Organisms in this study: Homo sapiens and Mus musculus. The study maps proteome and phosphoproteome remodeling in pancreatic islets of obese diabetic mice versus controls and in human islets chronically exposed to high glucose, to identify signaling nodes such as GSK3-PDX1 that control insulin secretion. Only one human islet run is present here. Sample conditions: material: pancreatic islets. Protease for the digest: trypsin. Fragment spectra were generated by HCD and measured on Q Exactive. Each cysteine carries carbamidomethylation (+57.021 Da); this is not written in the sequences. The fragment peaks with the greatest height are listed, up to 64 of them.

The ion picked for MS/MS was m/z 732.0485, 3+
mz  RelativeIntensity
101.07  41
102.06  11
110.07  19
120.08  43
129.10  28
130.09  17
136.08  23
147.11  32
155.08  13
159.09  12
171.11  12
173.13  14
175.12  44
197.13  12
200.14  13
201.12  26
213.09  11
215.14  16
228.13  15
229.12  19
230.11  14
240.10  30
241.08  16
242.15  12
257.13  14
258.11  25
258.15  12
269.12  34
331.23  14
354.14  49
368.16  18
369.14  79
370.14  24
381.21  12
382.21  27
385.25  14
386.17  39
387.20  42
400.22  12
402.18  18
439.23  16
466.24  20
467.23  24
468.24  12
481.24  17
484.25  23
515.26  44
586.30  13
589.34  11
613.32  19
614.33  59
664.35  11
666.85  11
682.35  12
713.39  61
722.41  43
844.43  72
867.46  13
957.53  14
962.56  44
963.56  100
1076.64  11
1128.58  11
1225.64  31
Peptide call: QQNLPTVTSPGNLMVVQPDR (confidence 0.99)
Mods: none | Elemental formula: C93H156N28O31S | Bonds covered: 12 of 19 | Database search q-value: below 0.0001 | Protein: Phosphoinositide 3-kinase adapter protein 1 (PIK3AP1, Q6ZUJ8) | Stretches of unproven order: N3-L4, P5-T6, V7-S9, G11-N12, P18-D19
Annotated peaks:
* 101.07 = a1
* 175.12 = y1
* 240.10 = b2-NH3
* 257.13 = b2
* 269.12 = internal PGN
* 354.14 = b3-NH3
* 382.21 = internal PGNL
* 387.20 = y3
* 466.24 = b4-H2O
* 467.23 = b4-NH3
* 484.25 = b4
* 515.26 = y4
* 613.32 = y11^2
* 614.33 = y5
* 664.35 = b6-H2O
* 682.35 = b6
* 713.39 = y6
* 844.43 = y7
* 957.53 = y8
* 1128.58 = y10
* 1225.64 = y11